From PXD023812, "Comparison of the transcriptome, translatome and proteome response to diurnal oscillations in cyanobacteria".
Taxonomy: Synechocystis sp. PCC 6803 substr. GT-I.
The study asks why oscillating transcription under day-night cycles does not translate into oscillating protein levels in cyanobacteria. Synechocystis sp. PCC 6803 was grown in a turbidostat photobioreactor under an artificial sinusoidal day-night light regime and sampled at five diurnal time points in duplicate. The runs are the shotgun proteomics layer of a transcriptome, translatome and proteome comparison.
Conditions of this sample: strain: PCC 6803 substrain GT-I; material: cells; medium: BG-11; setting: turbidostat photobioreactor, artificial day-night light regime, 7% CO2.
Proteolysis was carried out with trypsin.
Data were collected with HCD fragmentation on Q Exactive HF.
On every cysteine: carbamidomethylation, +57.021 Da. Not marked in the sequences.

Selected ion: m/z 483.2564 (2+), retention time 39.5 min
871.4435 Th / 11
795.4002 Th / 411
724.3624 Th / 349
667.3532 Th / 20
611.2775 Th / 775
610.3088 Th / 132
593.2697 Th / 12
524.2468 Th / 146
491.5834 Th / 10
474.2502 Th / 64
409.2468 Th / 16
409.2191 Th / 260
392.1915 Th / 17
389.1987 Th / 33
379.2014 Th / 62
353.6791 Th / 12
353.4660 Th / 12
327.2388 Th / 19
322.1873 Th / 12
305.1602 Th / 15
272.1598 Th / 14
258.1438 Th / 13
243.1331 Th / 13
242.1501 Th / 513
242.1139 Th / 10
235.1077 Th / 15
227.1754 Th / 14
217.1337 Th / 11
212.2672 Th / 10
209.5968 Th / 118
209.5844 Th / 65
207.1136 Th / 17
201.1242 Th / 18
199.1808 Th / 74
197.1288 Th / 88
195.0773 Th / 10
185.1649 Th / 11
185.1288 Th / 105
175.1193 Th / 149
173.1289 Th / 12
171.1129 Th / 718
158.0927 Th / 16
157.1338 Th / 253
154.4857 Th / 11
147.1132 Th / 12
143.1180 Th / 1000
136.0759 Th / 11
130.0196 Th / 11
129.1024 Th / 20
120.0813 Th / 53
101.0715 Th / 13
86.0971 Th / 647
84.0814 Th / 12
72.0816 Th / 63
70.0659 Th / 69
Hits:
* GLALSDSFR: 99%
Formula: C42H68N12O14
Theoretical neutral mass: 964.4978 Da
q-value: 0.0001
Protein match: Photosystem I-associated linker protein CpcL (cpcL, P74625)
Protein positions: 85-93
Taxon: Synechocystis sp.
Peak labels: 143.12: a(2) | 611.28: y(5) | 171.11: b(2) | 86.10: immonium L/I | 242.15: b(3) | 795.40: y(7) | 724.36: y(6) | 409.22: y(3) | 157.13: internal-LA-CO | 175.12: y(1) | 524.25: y(4) | 185.13: internal-LA | 474.25: prec-H2O++ | 120.08: immonium F | 389.20: y(7)-H2O++ | 201.12: internal-LS | 207.11: internal-SF-CO | 392.19: y(3)-NH3 | 158.09: y(1)-NH3 | 305.16: y(2)-NH3 | 235.11: internal-SF | 272.16: internal-ALS | 353.68: y(6)-H2O++ | 173.13: internal-LS-CO | 593.27: y(5)-H2O | 322.19: y(2)